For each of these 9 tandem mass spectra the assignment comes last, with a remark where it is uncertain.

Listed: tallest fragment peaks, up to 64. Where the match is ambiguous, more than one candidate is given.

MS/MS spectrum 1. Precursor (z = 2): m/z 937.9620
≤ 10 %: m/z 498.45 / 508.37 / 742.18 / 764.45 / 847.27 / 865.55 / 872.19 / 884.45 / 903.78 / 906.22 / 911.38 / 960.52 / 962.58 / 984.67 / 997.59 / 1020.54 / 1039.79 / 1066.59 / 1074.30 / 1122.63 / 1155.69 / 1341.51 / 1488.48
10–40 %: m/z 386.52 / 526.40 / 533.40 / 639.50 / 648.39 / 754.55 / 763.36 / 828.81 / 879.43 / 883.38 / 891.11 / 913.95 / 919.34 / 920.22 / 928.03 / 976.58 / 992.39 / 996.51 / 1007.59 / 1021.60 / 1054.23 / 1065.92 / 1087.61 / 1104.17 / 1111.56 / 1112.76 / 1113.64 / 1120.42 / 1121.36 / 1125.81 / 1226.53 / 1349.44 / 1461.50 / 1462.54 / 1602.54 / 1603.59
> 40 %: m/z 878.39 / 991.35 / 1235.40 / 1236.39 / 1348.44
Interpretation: LEGLLLDELDDDFNPR selected as M+1, 0.99
PTMs: none; Chemical formula: C82H128N20O30; Backbone bonds with an ion: 11 of 15; Residues whose order the peaks leave open: L1-L4, P15-R16
Fragment assignments: b5-H2O 508.37 | b5 526.40 | y4 533.40 | b6 639.50 | y5 648.39 | b7 754.55 | y6 763.36 | y6 isotope 764.45 | y7 878.39 | y7 isotope 879.43 | b8 883.38 | b8 isotope 884.45 | y8 991.35 | y8 isotope 992.39 | b9 996.51 | b9 isotope 997.59 | b10 1111.56 | y9 1120.42 | y9 isotope 1121.36 | b11 1226.53 | y10 1235.40 | y10 isotope 1236.39 | b12 1341.51 | y11 1348.44 | y11 isotope 1349.44 | y12 1461.50 | y12 isotope 1462.54 | b13 1488.48 | b14 1602.54 | b14 isotope 1603.59

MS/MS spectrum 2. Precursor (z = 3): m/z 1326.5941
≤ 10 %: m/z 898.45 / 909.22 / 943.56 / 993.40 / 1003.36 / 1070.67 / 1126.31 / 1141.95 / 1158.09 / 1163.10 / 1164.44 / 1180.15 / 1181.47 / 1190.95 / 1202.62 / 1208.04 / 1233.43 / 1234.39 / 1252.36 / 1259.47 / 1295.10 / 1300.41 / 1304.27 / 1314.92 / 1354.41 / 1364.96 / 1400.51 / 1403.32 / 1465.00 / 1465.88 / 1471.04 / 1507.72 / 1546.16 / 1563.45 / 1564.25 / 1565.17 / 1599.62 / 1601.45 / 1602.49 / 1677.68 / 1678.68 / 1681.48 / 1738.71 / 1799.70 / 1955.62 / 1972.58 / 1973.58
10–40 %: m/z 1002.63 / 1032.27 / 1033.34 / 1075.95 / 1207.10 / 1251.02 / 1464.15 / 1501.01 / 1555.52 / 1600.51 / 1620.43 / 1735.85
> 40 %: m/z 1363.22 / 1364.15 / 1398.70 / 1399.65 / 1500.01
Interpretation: QSYEN[Deamidated]DLQAMAPQSMMFPGLHPVAMMATSGMSYTPR selected as M+1, 0.75; or Q[Deamidated]SYENDLQAMAPQSMMFPGLHPVAMMATSGMSYTPR selected as M+1, 0.05; or QSYENDLQAMAPQSMMFPGLHPVAMMATSGMSYTPR selected as M+2, 0.05
Deamidation and a 13C precursor both add about 1 Da.
Fragment assignments, taking the likeliest candidate: y8 898.45 | y19^2+ 1002.63 | b9-H2O 1032.27 | b9-H2O isotope 1033.34 | y10 1070.67 | y20^2+ 1075.95 | b10-NH3 1164.44 | b10 1181.47 | y22^2+ 1207.10 | y23^2+ 1251.02 | y25^2+ 1363.22 | y26^2+ 1398.70 | y27^2+ 1464.15 | y28^2+ 1500.01 | y15 1599.62 | y30^2+ 1620.43

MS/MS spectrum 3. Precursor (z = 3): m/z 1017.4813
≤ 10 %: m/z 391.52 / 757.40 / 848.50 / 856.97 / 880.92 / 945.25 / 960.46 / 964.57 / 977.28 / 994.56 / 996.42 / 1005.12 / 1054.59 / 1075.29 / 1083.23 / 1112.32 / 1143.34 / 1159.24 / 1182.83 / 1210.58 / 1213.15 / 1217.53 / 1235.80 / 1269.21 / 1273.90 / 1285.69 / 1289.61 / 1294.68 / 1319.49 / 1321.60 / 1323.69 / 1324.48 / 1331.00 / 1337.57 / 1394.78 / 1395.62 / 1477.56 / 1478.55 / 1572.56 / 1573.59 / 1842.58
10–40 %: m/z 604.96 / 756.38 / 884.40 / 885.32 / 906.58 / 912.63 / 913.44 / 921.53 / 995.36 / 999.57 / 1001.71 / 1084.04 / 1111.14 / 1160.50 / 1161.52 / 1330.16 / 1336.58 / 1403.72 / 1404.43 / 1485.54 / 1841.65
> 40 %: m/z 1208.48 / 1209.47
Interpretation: AKLVADTFNSIEGMSC[Methylthio]QPVQGAMYAFPK selected as M+1, 0.99
PTMs: methylthio (MMTS) blocking on C16; Chemical formula: C134H209N33O40S4; Backbone bonds with an ion: 14 of 27; Residues whose order the peaks leave open: A1-N9, G13-M14, P18-Q20, G21-A22, P27-K28
Fragment assignments: y11^2+ 604.96 | y6 756.38 | y6 isotope 757.40 | b16-H2O^2+ 848.50 | y16^2+ 880.92 | y8 884.40 | y8 isotope 885.32 | b17-H2O^2+ or b17-NH3^2+ 912.63 | b17^2+ 921.53 | y17^2+ 945.25 | b9 960.46 | y9-NH3 995.36 | y9-NH3 isotope 996.42 | y18^2+ 1001.71 | b20^2+ 1083.23 | b11-NH3 1143.34 | b11 1160.50 | b11 isotope 1161.52 | y11 1208.48 | y11 isotope 1209.47 | b23^2+ 1213.15 | y22-H2O^2+ 1217.53 | b24-H2O^2+ 1285.69 | b12 1289.61 | b24^2+ 1294.68 | b25^2+ 1330.16 | y12 1336.58 | y12 isotope 1337.57 | b26-H2O^2+ 1394.78 | b26^2+ 1403.72 | b14 1477.56 | b14 isotope 1478.55 | y13 1485.54 | y14 1572.56 | y14 isotope 1573.59 | b17 1841.65 | b17 isotope 1842.58

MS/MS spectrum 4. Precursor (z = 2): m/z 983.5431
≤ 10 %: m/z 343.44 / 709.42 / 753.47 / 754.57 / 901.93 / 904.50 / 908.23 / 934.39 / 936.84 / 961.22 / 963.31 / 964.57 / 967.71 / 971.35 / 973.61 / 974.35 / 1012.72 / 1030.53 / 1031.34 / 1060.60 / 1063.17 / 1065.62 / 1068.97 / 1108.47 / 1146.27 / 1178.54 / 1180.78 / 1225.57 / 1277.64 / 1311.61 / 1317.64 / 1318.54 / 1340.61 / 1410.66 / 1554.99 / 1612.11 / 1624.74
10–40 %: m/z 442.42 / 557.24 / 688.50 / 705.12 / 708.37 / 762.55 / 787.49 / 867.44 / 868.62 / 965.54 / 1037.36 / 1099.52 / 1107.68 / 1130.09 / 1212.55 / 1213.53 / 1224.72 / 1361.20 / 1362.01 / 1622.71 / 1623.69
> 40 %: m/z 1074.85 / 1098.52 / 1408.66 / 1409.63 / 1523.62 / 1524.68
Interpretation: SAAIVDPVNPTLVLEEVAK selected as M+1, 0.99
PTMs: none; Chemical formula: C88H149N21O29; Backbone bonds with an ion: 11 of 18; Residues whose order the peaks leave open: S1-A3, L14-K19
Fragment assignments: b5 442.42 | b6 557.24 | y6 688.50 | y13^2+ 705.12 | b8 753.47 | y14^2+ 762.55 | y7 787.49 | b9 867.44 | y16^2+ 868.62 | b10 964.57 | b11 1065.62 | y10 1098.52 | y10 isotope 1099.52 | b12 1178.54 | y11 1212.55 | y11 isotope 1213.53 | b13 1277.64 | y12 1311.61 | y13 1408.66 | y13 isotope 1409.63 | y14 1523.62 | y14 isotope 1524.68 | y15 1622.71 | y15 isotope 1623.69

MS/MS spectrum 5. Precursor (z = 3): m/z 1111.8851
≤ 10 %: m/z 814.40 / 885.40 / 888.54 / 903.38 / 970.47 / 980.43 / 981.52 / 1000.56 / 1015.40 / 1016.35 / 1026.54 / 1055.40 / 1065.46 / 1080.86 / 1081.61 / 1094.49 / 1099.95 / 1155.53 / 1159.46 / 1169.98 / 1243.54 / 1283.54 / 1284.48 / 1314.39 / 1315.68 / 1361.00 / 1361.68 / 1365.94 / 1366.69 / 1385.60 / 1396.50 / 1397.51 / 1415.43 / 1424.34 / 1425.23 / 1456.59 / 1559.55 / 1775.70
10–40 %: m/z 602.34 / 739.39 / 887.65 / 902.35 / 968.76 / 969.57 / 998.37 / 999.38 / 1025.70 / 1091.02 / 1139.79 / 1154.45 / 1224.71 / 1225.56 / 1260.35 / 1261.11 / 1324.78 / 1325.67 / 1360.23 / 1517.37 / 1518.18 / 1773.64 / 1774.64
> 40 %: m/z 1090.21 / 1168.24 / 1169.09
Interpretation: WLGEQAEALGVEIYPGYAAAEVLYHPDGSVK selected as M+1, 0.99
PTMs: none; Chemical formula: C154H226N36O47; Backbone bonds with an ion: 20 of 30; Residues whose order the peaks leave open: W1-L2, G3-E4, P15-Y17, E21-V22, P26-K31
Fragment assignments: y6 602.34 | y7 739.39 | b7 814.40 | y17^2+ 887.65 | y8 902.35 | y8 isotope 903.38 | y18^2+ 968.76 | b9-H2O 980.43 | b9-H2O isotope 981.52 | b9 998.37 | b9 isotope 999.38 | y9 1015.40 | y9 isotope 1016.35 | y19^2+ 1025.70 | b10 1055.40 | y20^2+ 1090.21 | y21^2+ 1139.79 | b11 1154.45 | b11 isotope 1155.53 | y22^2+ 1168.24 | y23^2+ 1224.71 | y11 1243.54 | y24^2+ 1260.35 | b12 1283.54 | y12 1314.39 | y25-H2O^2+ 1315.68 | y25^2+ 1324.78 | y26^2+ 1360.23 | y13 1385.60 | b13 1396.50 | b13 isotope 1397.51 | y27^2+ 1424.34 | y14 1456.59 | y29^2+ 1517.37 | b14 1559.55 | y17 1773.64 | y17 isotope 1774.64

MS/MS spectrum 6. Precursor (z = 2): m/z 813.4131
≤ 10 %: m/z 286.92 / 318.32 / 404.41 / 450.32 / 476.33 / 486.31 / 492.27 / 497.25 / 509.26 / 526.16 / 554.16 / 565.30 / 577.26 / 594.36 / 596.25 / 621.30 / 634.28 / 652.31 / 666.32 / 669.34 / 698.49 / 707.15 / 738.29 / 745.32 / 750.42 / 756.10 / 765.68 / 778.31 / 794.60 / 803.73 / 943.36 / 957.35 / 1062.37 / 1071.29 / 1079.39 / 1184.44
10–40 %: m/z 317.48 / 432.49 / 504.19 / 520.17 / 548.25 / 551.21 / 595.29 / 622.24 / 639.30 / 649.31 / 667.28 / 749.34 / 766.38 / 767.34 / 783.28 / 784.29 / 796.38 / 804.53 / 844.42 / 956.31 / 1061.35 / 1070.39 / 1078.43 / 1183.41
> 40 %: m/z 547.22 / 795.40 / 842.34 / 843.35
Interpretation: VNEVLNNPPTPGMSR selected as M+1, 0.98
PTMs: none; Chemical formula: C68H113N21O23S; Backbone bonds with an ion: 6 of 14; Residues whose order the peaks leave open: V1-V4, P9-T10, P11-R15
Fragment assignments: y5 547.22 | y5 isotope 548.25 | b6-NH3 652.31 | b6 669.34 | y7 745.32 | b7 783.28 | b7 isotope 784.29 | parent-H2O^2+ 803.73 | y8 842.34 | y8 isotope 843.35 | y9 956.31 | y9 isotope 957.35 | b10-NH3 1061.35 | b10-NH3 isotope 1062.37 | y10 1070.39 | y10 isotope 1071.29 | b10 1078.43 | b10 isotope 1079.39 | y11 1183.41 | y11 isotope 1184.44

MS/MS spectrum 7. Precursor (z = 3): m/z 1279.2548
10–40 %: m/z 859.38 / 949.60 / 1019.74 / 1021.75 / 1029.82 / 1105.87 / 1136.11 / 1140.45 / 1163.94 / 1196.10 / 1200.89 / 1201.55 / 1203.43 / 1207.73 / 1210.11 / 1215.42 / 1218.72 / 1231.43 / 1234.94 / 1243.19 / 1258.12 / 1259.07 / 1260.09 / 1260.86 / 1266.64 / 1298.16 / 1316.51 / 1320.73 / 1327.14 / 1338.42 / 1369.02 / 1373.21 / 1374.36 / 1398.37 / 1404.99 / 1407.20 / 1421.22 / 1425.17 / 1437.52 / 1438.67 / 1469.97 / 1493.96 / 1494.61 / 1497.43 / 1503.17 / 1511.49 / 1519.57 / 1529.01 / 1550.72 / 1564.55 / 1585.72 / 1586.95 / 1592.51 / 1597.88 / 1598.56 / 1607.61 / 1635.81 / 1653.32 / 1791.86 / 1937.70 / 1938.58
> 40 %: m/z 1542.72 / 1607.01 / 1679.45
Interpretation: EVDEIYDNLDLDDKGYFETDEIIQ[Deamidated]LLLGSSEDE, 0.75; or EVDEIYDN[Deamidated]LDLDDKGYFETDEIIQLLLGSSEDE, 0.05
These differ only in where the modification sits.
Fragment assignments, taking the likeliest candidate: b16^2+ 949.60 | y21^2+ 1201.55 | b22^2+ 1316.51 | y24^2+ or b23^2+ 1373.21 | b24^2+ 1437.52 | b25^2+ 1494.61 | b26^2+ 1550.72 | b27^2+ 1607.01 | b28^2+ 1635.81 | b29^2+ 1679.45 | y16 1791.86

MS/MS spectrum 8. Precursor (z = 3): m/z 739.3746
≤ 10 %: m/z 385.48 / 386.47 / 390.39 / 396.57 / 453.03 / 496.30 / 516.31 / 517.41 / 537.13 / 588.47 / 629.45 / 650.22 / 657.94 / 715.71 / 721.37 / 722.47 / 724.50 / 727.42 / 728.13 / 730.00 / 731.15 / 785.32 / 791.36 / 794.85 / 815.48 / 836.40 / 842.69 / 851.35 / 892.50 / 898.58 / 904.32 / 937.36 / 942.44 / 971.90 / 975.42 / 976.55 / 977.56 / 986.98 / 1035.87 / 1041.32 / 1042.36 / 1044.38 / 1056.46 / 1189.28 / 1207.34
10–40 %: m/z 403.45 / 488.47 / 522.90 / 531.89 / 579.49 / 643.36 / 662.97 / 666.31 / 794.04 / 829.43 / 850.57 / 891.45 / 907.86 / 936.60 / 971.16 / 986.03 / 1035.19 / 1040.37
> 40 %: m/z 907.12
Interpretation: RPAHVDDIASIC[Methylthio]FDLLQQK selected as M+1, 0.99
PTMs: methylthio (MMTS) blocking on C12; Chemical formula: C96H155N27O29S2; Backbone bonds with an ion: 11 of 18; Residues whose order the peaks leave open: R1-D7, F13-D14
Fragment assignments: y3 403.45 | b9^2+ 488.47 | y4 516.31 | y4 isotope 517.41 | b10-H2O^2+ 522.90 | b10^2+ 531.89 | b11-H2O^2+ 579.49 | b11^2+ 588.47 | y5 629.45 | b12^2+ 662.97 | y6-NH3 or b13-H2O^2+ 727.42 | b7 791.36 | b14^2+ 794.04 | b15^2+ 850.57 | y7 891.45 | y7 isotope 892.50 | b8 904.32 | b16^2+ 907.12 | b17^2+ 971.16 | b9 975.42 | b18^2+ 1035.19 | y8 1040.37 | y8 isotope 1041.32

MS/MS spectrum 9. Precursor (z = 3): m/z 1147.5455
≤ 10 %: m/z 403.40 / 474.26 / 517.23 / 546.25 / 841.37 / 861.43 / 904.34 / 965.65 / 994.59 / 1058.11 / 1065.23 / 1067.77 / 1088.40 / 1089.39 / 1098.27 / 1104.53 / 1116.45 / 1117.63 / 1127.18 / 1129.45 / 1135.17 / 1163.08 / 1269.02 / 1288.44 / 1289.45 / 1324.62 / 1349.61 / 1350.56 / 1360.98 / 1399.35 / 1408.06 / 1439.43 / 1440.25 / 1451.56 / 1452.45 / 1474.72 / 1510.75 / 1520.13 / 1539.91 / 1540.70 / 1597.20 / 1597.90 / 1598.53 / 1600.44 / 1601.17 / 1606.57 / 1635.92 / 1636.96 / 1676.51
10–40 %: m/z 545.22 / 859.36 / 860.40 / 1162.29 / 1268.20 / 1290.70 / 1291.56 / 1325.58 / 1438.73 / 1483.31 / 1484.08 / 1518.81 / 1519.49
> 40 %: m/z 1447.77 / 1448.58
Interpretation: APAYAAPVYPDAHPAYNFAYTVNDPHTYDVK selected as M+2, 0.99
PTMs: none; Chemical formula: C161H220N38O47; Backbone bonds with an ion: 15 of 30; Residues whose order the peaks leave open: A1-P2, P7-V8, P10-D11, A12-H13, P14-A19, T21-V22, N23-D24, P25-Y28, V30-K31
Fragment assignments: b5 474.26 | a6 517.23 | b6 545.22 | b6 isotope 546.25 | y7-H2O 841.37 | y7 859.36 | y7 isotope 860.40 | b9 904.34 | b19^2+ 994.59 | y18^2+ 1058.11 | y9 1088.40 | y9 isotope 1089.39 | b11 1116.45 | y20^2+ 1162.29 | y22^2+ 1268.20 | y11 1288.44 | y11 isotope 1289.45 | b24^2+ 1290.70 | b13 1324.62 | y23^2+ 1349.61 | y25-H2O^2+ 1438.73 | y25-NH3^2+ 1439.43 | y25^2+ 1447.77 | y12 1451.56 | y26^2+ 1483.31 | y27^2+ 1518.81 | b28^2+ 1539.91 | b29^2+ 1597.20 | y28^2+ 1600.44 | y29^2+ 1635.92

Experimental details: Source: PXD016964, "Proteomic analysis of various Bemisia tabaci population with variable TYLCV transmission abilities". Sampled organism(s): Bemisia tabaci. Experimental condition: material: whole adult insects; medium: cotton seedlings. The protease here was trypsin. The mass spectrometer used for acquisition was LTQ Orbitrap Velos. Fragments were measured at unit resolution, so match them within 0.5 m/z.